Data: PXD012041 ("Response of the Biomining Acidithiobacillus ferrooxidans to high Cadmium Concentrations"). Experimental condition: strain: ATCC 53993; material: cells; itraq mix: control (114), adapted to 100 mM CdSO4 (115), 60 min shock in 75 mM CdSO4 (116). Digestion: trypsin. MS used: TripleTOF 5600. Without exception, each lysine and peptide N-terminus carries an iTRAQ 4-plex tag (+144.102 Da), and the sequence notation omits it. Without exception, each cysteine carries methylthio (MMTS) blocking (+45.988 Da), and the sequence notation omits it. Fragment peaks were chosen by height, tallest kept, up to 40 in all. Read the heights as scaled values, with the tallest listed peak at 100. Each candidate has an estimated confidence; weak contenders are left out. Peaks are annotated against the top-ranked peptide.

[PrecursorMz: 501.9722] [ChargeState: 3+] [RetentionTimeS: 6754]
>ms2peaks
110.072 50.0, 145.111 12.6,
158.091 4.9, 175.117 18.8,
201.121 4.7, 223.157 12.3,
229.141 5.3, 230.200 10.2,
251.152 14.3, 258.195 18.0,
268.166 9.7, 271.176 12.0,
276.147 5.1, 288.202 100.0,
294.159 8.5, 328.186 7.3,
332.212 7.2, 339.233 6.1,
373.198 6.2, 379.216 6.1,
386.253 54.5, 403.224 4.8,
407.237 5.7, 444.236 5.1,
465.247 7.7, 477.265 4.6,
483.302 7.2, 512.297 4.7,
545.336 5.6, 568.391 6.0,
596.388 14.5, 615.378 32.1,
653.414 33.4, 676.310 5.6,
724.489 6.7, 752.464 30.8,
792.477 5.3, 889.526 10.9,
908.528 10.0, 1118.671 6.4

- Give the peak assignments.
  y1 = 175.117, y2 = 288.202, y3 = 403.224, y5 = 615.378, y8 = 908.528, y10 = 1118.671, b1 = 258.195, b2 = 386.253, b3 = 483.302, b4 = 596.388, b5 = 653.414, b6 = 752.464, b7 = 889.526, y1-NH3 = 158.091, y2-NH3 = 271.176, a1 = 230.200, a4 = 568.391, int PLG = 268.166, int LVD = 328.186, int LGVH = 407.237, int HLVD = 465.247, immonium H = 110.072

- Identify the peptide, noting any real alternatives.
  LQPLGVHLVDLR
Match confidence: very high, 99%